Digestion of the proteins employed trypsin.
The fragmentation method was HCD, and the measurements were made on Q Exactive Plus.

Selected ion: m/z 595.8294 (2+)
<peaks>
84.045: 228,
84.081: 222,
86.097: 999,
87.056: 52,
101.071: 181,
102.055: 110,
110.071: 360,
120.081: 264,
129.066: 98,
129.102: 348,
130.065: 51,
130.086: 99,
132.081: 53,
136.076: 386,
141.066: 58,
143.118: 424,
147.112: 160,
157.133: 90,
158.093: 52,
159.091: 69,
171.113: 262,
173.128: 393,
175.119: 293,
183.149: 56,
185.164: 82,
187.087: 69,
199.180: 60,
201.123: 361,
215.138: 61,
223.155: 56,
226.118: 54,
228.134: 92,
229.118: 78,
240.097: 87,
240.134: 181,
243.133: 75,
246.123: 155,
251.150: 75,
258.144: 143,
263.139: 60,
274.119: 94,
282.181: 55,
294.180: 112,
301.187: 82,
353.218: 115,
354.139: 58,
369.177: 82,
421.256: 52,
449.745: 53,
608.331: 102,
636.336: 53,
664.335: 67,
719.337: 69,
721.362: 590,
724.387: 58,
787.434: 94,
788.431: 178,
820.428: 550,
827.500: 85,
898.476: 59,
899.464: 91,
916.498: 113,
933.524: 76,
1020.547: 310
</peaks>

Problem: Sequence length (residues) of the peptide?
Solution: Residue count: 11.

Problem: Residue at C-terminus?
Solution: Residue: arginine (R).

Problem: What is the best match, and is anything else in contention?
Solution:
1. AVSIVGNEVFR, 0.99

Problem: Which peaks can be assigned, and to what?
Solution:
86.097 → immonium L/I
721.362 → y6
820.428 → y7
143.118 → a2
173.128 → int. SI-CO
201.123 → int. SI
1020.547 → y9
175.119 → y1
120.081 → immonium F
171.113 → b2
84.045 → immonium E-H2O
240.134 → b3-H2O
258.144 → b3
353.218 → b4-H2O
102.055 → immonium E
229.118 → int. EV
664.335 → y5
87.056 → immonium N
421.256 → y3
158.093 → y1-NH3

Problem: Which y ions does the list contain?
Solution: y1, y3, y5, y6, y7 and y9.

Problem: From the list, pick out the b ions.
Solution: b2 and b3.

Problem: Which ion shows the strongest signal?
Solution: The ion immonium L/I gives the peak at m/z 86.097; it corresponds to the immonium ion of leucine or isoleucine.